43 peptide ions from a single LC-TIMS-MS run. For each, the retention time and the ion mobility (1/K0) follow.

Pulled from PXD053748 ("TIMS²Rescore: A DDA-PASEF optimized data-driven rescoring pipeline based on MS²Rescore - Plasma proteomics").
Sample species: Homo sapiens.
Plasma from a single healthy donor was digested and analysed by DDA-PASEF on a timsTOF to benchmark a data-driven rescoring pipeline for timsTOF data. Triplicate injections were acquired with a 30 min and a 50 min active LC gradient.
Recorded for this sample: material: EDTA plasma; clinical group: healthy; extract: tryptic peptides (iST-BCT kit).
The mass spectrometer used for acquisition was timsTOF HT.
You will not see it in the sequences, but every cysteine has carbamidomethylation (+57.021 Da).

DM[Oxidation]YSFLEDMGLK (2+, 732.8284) RT 51.7 min; 1/K0 = 1.018
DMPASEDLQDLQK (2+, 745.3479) RT 41.6 min; 1/K0 = 0.988
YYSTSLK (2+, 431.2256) RT 16.0 min; 1/K0 = 0.805
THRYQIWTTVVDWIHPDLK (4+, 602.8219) RT 51.2 min; 1/K0 = 0.901
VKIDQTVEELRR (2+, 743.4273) RT 31.1 min; 1/K0 = 1.049
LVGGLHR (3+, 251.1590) RT 11.9 min; 1/K0 = 0.639
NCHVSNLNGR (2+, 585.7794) RT 6.8 min; 1/K0 = 0.877
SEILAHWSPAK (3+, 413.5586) RT 36.6 min; 1/K0 = 0.788
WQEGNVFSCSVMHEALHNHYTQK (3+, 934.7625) RT 46.3 min; 1/K0 = 1.106
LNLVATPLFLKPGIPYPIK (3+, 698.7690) RT 51.7 min; 1/K0 = 0.984
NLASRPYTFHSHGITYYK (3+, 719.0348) RT 31.7 min; 1/K0 = 0.938
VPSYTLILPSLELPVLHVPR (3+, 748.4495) RT 52.3 min; 1/K0 = 1.003
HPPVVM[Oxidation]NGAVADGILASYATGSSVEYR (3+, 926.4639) RT 48.9 min; 1/K0 = 1.205
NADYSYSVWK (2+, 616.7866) RT 39.4 min; 1/K0 = 0.928
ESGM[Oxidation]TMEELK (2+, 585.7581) RT 19.2 min; 1/K0 = 0.887
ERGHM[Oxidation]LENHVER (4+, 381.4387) RT 5.9 min; 1/K0 = 0.743
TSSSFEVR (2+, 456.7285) RT 16.6 min; 1/K0 = 0.794
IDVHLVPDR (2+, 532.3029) RT 36.6 min; 1/K0 = 0.886
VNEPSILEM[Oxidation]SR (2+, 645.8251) RT 36.0 min; 1/K0 = 0.938
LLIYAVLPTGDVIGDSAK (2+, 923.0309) RT 51.8 min; 1/K0 = 1.167
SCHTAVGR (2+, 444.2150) RT 2.8 min; 1/K0 = 0.775
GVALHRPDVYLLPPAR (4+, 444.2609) RT 46.1 min; 1/K0 = 0.795
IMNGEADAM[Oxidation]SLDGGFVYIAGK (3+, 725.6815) RT 50.2 min; 1/K0 = 1.008
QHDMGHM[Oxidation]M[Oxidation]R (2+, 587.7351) RT 0.5 min; 1/K0 = 0.877
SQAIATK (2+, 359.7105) RT 5.8 min; 1/K0 = 0.719
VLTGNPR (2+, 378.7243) RT 8.6 min; 1/K0 = 0.759
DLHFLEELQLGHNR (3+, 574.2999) RT 49.9 min; 1/K0 = 0.868
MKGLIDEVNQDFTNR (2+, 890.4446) RT 47.1 min; 1/K0 = 1.107
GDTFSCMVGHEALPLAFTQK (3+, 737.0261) RT 50.8 min; 1/K0 = 1.017
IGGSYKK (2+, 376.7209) RT 5.2 min; 1/K0 = 0.750
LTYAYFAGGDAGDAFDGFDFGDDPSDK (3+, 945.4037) RT 51.7 min; 1/K0 = 1.046
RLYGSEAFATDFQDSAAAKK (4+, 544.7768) RT 40.8 min; 1/K0 = 0.848
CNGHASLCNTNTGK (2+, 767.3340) RT 6.5 min; 1/K0 = 1.000
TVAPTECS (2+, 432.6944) RT 11.2 min; 1/K0 = 0.747
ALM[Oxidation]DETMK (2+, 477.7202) RT 13.1 min; 1/K0 = 0.826
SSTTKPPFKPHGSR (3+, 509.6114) RT 6.7 min; 1/K0 = 0.841
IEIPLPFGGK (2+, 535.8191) RT 51.5 min; 1/K0 = 0.857
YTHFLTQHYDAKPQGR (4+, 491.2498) RT 21.4 min; 1/K0 = 0.839
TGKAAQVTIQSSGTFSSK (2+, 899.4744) RT 25.2 min; 1/K0 = 1.121
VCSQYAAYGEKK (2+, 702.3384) RT 12.5 min; 1/K0 = 1.011
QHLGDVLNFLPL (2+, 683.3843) RT 52.4 min; 1/K0 = 0.975
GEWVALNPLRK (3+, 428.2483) RT 46.6 min; 1/K0 = 0.768
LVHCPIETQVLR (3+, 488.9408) RT 38.0 min; 1/K0 = 0.782